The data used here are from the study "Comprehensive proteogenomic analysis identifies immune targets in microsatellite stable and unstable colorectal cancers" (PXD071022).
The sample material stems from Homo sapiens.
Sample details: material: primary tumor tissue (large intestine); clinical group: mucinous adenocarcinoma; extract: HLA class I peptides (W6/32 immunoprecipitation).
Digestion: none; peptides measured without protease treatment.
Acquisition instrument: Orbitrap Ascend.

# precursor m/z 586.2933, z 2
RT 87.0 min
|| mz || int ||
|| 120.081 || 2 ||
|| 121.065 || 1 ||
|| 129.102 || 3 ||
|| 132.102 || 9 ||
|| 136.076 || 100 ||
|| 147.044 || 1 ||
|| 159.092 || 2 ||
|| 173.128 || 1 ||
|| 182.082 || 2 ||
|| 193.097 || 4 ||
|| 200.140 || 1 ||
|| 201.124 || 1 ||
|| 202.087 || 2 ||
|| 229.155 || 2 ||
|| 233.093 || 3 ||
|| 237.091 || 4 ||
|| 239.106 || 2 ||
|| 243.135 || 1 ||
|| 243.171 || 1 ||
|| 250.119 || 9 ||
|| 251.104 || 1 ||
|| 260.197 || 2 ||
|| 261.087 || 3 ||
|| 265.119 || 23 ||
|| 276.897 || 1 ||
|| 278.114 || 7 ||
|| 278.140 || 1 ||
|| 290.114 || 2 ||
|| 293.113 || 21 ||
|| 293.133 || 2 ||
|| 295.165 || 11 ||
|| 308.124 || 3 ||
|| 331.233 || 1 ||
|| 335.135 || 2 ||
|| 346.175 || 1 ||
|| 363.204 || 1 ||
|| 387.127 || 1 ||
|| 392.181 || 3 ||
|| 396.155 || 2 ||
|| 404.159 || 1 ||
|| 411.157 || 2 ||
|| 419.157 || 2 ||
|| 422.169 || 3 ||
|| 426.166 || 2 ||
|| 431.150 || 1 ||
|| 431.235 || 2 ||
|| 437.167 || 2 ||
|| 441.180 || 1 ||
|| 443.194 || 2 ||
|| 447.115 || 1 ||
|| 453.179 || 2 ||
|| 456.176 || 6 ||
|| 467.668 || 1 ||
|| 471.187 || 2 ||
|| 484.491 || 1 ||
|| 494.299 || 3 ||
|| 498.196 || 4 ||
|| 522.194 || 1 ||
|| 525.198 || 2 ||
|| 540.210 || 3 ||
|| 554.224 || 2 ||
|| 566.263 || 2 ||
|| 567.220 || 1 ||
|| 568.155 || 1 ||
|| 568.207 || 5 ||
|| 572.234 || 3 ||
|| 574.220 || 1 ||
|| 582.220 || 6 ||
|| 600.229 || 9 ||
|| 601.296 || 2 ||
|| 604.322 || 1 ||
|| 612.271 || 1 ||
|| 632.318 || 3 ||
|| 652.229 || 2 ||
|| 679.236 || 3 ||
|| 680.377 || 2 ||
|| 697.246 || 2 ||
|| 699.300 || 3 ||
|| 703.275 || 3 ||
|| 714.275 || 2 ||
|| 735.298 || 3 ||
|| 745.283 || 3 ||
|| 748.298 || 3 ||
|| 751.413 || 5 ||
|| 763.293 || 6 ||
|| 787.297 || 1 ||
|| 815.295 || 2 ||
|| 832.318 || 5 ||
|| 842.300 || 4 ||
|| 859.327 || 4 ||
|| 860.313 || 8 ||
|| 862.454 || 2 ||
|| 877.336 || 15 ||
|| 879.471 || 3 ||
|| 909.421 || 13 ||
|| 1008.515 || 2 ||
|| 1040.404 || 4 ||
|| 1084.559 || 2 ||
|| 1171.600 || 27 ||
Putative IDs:
  YEQAWYAKL	confident, 99%
Modified residues: none; Chemical formula: C57H78N12O15; Calculated monoisotopic mass: 1170.5710 Da; Error: +0.9 ppm; Cleavages seen: 8 of 8; From protein: Transformation/transcription domain-associated protein (TRRAP, Q9Y4A5); Organism: Homo sapiens; Neutral mass: 1170.572 Da
Fragment assignments:
| m/z | ion |
|---|---|
| 132.102 | y1+ |
| 136.076 | immonium Y |
| 159.092 | immonium W |
| 243.171 | y2-NH3+ |
| 260.197 | y2+ |
| 265.119 | a2+ |
| 293.113 | b2+ |
| 331.233 | y3+ |
| 363.204 | int YAK |
| 494.299 | y4+ |
| 680.377 | y5+ |
| 751.413 | y6+ |
| 879.471 | y7+ |
| 1008.515 | y8+ |
Likely also present: YEYSGYNYL, 2+, precursor 586.25. Ions: y2+ 295.165, b3+ 456.176, b5+ 600.229, b6+ 763.293, b7+ 877.336, b8+ 1040.404